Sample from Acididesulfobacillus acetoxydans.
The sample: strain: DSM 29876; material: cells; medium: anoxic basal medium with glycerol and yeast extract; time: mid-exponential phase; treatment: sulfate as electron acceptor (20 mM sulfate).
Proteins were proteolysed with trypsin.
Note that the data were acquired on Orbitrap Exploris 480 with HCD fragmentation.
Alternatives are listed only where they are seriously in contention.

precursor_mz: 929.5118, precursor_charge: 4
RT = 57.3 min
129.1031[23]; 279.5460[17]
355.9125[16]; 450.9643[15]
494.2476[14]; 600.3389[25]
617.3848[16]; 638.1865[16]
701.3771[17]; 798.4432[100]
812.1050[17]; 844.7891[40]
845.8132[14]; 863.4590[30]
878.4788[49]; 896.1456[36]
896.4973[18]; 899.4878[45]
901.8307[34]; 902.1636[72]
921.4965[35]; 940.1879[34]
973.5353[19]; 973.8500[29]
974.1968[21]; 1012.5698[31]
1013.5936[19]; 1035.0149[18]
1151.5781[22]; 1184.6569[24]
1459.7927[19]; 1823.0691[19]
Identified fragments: 129.1031 is y1-H2O; 600.3389 is y6; 701.3771 is y7; 798.4432 is y8; 899.4878 is y9; 901.8307 is b23+++; 902.1636 is b23+++ iso1; 921.4965 is b15++; 1012.5698 is y10; 1184.6569 is y12
Candidate sequences:
1) VDFLKVMERLQNRPDGKYIEVTAITPTPLGEGK - about even, 60%
2) another sequence or form - about even, 40%
Observed mass: 3714.018 Da